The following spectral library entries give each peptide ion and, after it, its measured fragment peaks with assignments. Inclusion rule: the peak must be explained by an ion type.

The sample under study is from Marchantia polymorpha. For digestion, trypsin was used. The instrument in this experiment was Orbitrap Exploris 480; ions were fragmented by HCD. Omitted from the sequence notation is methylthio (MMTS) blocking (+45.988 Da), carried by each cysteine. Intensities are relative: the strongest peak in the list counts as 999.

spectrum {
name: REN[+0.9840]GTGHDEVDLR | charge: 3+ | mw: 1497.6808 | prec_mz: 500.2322
peak,m/e,rel_int,Annotation
1,157.108,22,y1-H2O
2,158.092,54,y1-NH3
3,167.092,40,int(GH-CO)
4,175.119,191,y1
5,195.087,30,int(GH)
6,245.076,52,int(EN[+0.9840])
7,253.093,37,int(HD)
8,271.121,26,b5-H2O²⁺
9,271.176,51,y2-NH3
10,288.203,999,y2
11,377.167,165,b7²⁺
12,386.203,24,y3-NH3
13,401.177,110,b3
14,403.231,49,y3
15,425.675,22,b8-H2O²⁺
16,426.168,41,b8-NH3²⁺
17,434.680,447,b8²⁺
18,442.217,84,y7²⁺
19,458.199,35,b4
20,490.196,29,b9-H2O²⁺
21,490.691,24,b9-NH3²⁺
22,494.230,47,precursor-H2O³⁺
23,494.561,58,precursor-NH3³⁺
24,502.297,72,y4
25,531.251,34,a5
26,559.247,61,b5
27,588.271,102,a6
28,597.243,79,b11-H2O²⁺
29,599.242,41,b6-NH3
30,606.249,230,b11²⁺
31,616.268,598,b6
32,631.340,198,y5
33,746.367,438,y6
34,753.324,37,b7
35,940.447,28,y8
}
Certainty: very strong, 98%

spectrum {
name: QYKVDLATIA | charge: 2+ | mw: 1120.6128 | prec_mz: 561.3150
peak,m/e,rel_int,Annotation
1,136.075,257,Imm-Y
2,185.128,183,y2-H2O
3,203.139,948,y2
4,264.133,231,a2
5,328.186,121,int(VDL)
6,403.198,124,b3-NH3
7,451.242,190,b8-H2O²⁺
8,451.736,150,b8-NH3²⁺
9,502.263,220,b4-NH3
10,519.293,152,b4
11,616.307,218,b5-H2O
12,617.292,419,b5-NH3
13,634.316,217,b5
14,729.393,157,b6-H2O
15,730.376,420,b6-NH3
16,747.399,232,b6
17,800.429,210,b7-H2O
18,801.416,315,b7-NH3
19,818.440,312,b7
20,901.476,999,b8-H2O
21,919.489,430,b8
}
Certainty: very strong, 99%

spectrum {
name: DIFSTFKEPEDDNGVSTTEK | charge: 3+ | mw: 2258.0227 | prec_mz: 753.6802
peak,m/e,rel_int,Annotation
1,120.081,536,Imm-F
2,129.102,255,y1-H2O
3,147.113,45,y1
4,201.123,999,a2
5,207.113,54,int(FS-CO)
6,229.118,235,b2
7,235.107,56,int(FS)
8,258.145,60,y2-H2O
9,276.170,110,int(FK)
10,376.186,45,b3
11,377.202,25,y3
12,478.253,33,y4
13,506.260,51,int(TFKE)
14,565.282,224,y5
15,571.199,25,int(PEDDN)
16,646.285,58,y12²⁺
17,664.348,32,y6
18,721.373,147,y7
19,835.417,68,y8
20,889.906,34,y16-H2O²⁺
21,933.426,37,y9-NH3
22,942.431,46,y17²⁺
23,950.446,71,y9
24,968.471,54,b8
25,1015.959,54,y18²⁺
26,1016.465,91,y18²⁺+i
27,1065.469,67,y10
28,1194.506,34,y11
29,1273.553,45,y12-H2O
30,1274.549,111,y12-NH3
31,1291.561,338,y12
32,1403.595,48,y13-NH3
33,1420.611,67,y13
}
Certainty: very strong, 99%

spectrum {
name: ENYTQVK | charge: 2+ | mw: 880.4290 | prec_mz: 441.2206
peak,m/e,rel_int,Annotation
1,129.102,343,y1-H2O
2,130.086,347,y1-NH3
3,136.075,999,Imm-Y
4,147.113,565,y1
5,200.139,70,int(QV-CO)
6,216.098,44,a2
7,226.082,280,b2-H2O
8,228.134,43,int(QV)
9,228.171,39,y2-H2O
10,230.113,249,int(TQ)
11,244.092,101,b2
12,246.181,418,y2
13,329.181,68,int(TQV)
14,356.228,148,y3-H2O
15,357.212,391,y3-NH3
16,374.240,182,y3
17,375.166,112,int(YTQ-H2O)
18,393.176,78,int(YTQ)
19,475.287,608,y4
20,490.192,56,b4-H2O
21,620.340,54,y5-H2O
22,638.349,329,y5
23,735.368,44,y6-NH3
24,752.393,77,y6
}
Certainty: very strong, 99%